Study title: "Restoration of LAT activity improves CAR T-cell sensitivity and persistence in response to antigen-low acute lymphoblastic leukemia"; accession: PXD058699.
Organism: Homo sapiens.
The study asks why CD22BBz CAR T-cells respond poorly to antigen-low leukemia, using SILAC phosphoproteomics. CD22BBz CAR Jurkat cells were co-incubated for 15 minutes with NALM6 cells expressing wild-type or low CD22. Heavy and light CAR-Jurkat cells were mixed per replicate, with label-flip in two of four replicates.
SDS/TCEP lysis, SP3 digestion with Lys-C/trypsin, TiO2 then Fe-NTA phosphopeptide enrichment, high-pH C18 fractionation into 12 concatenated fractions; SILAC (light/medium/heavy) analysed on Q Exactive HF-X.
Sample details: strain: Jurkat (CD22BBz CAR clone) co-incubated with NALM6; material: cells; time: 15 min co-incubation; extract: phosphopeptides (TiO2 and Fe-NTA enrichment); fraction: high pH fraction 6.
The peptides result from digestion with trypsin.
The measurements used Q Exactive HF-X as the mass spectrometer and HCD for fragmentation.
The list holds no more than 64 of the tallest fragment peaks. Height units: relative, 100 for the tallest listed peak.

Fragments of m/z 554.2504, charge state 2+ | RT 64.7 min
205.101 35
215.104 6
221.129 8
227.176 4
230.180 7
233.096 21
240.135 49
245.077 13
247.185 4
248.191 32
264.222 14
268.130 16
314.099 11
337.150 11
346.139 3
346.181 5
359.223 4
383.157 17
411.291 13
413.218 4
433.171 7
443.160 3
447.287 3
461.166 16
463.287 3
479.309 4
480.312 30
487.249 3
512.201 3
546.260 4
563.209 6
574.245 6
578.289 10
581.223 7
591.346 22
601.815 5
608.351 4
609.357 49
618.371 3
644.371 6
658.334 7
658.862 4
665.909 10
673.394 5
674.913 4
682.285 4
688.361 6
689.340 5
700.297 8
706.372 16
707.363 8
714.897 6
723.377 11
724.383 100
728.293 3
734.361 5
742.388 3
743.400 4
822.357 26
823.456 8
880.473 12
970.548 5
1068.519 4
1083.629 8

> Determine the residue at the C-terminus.
Residue: lysine (K).

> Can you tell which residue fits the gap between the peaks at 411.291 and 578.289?
The difference is 166.998, which corresponds to serine (S) with phosphorylation, residue mass 166.998.

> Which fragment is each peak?
m/z 264.222: y2
m/z 411.291: y3
m/z 578.289: y4
m/z 822.357: y6
m/z 480.312: y4-H3PO4
m/z 609.357: y5-H3PO4
m/z 724.383: y6-H3PO4
m/z 823.456: y7-H3PO4
m/z 880.473: y8-H3PO4
m/z 268.130: b3-H2O
m/z 383.157: b4-H2O
m/z 512.201: b5-H2O

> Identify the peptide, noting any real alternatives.
EGVDES[+79.9663]FIK[+4.0251] (very high)

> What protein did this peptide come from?
HEAT repeat-containing protein 1 (HEATR1, Q9H583), residues 511 to 519.

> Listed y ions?
y2, y3, y4 and y6.